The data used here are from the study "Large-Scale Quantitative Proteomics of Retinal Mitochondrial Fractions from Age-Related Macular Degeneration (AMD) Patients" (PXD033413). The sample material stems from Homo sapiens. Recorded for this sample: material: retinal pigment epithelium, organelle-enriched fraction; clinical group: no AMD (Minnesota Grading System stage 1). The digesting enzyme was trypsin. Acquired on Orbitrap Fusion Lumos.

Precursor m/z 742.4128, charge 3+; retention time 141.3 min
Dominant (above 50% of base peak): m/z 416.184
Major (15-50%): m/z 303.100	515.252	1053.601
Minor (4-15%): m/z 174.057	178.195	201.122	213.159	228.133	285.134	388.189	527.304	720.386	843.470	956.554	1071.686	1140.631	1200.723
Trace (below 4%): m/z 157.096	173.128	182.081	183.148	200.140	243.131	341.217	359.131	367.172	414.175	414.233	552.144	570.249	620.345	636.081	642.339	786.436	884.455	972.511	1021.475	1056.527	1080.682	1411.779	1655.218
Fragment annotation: {"y6+": 786.436, "y7+ +G": 843.470, "y8+ +L": 956.554, "y9+ +P": 1053.601, "y9++": 527.304, "y10+ +S": 1140.631, "y13+ +SAL": 1411.779, "b11+": 972.511}
Ranking:
1. AAAGSPVFLSALSPLGQQLLER | 90%
Calculated mass: 2224.2216 Da; Backbone bonds with an ion: 7 of 21; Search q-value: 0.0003; Organism: Homo sapiens; Neutral mass: 2224.217 Da; Specificity: one end was not made by the enzyme; Stretches of unproven order: A1-L9, S10-A11, Q17-R22